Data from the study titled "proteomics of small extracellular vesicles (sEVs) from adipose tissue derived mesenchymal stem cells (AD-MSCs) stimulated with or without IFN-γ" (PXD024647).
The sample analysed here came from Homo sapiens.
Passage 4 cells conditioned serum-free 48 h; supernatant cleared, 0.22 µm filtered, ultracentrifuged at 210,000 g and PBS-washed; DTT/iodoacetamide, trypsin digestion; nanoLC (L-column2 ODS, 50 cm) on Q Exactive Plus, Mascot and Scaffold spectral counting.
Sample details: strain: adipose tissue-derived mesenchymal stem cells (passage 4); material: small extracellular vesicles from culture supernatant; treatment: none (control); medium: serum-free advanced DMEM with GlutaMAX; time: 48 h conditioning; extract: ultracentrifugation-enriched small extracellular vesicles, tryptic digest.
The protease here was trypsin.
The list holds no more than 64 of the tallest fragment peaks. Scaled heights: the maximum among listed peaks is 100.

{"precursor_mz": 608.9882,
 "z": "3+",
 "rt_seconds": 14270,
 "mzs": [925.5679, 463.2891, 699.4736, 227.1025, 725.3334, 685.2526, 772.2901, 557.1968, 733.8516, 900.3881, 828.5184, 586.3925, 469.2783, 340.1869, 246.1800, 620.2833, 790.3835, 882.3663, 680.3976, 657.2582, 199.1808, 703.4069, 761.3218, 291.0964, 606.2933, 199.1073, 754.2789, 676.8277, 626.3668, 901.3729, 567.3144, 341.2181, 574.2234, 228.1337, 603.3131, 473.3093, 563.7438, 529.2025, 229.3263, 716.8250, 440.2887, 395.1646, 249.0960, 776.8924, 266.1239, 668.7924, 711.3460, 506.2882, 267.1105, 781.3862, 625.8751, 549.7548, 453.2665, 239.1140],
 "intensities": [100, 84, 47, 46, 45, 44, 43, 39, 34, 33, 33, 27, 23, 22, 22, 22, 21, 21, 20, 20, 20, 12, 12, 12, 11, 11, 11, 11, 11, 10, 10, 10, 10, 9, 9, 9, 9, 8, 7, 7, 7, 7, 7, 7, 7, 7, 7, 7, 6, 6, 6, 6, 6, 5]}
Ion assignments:
| m/z | ion |
|---|---|
| 246.1800 | y2 |
| 473.3093 | y4 |
| 586.3925 | y5 |
| 699.4736 | y6 |
| 828.5184 | y7 |
| 925.5679 | y8 |
| 463.2891 | y8^2 |
| 703.4069 | y12^2 |
| 469.2783 | y12^3 |
| 291.0964 | b2 |
| 557.1968 | b4 |
| 685.2526 | b5 |
| 772.2901 | b6 |
| 900.3881 | b7 |
| 563.7438 | b9^2 |
| 620.2833 | b10^2 |
| 676.8277 | b11^2 |
| 733.8516 | b12^2 |
| 790.3835 | b13^2 |
| 625.8751 | y11-18^2 |
| 626.3668 | y11-17^2 |
| 754.2789 | b6-18 |
| 882.3663 | b7-18 |
| 725.3334 | b12-17^2 |
| 781.3862 | b13-18^2 |
| 529.2025 | a4 |
| 657.2582 | a5 |
| 603.3131 | prec-17^3 |
| 199.1073 | PE-28 internal |
| 227.1025 | PE internal |
| 228.1337 | LN internal |
| 239.1140 | EH-28 internal |
| 249.0960 | EH-18 internal |
| 266.1239 | HQ internal |
| 267.1105 | EH internal |
| 340.1869 | PEI internal |
| 341.2181 | ILN internal |
| 395.1646 | EHQ internal |
| 440.2887 | LNLV internal |
| 453.2665 | PEIL internal |
| 567.3144 | PEILN internal |
| 680.3976 | PEILNL internal |
Candidate sequences:
1. [+27.9949]-FDEHQSKPEILNLVK, probable, 90%
PTMs: formylation on the N-terminus | Calculated monoisotopic mass: 1823.9418 Da | Precursor error: +0.6 ppm | Share of listed intensity explained: 89% | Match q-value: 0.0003 | Source protein: Collagen alpha-3(VI) chain (COL6A3, P12111) | Species: Homo sapiens | Precursor neutral mass: 1823.943 Da | Residues whose order the peaks leave open: F1-D2, V14-K15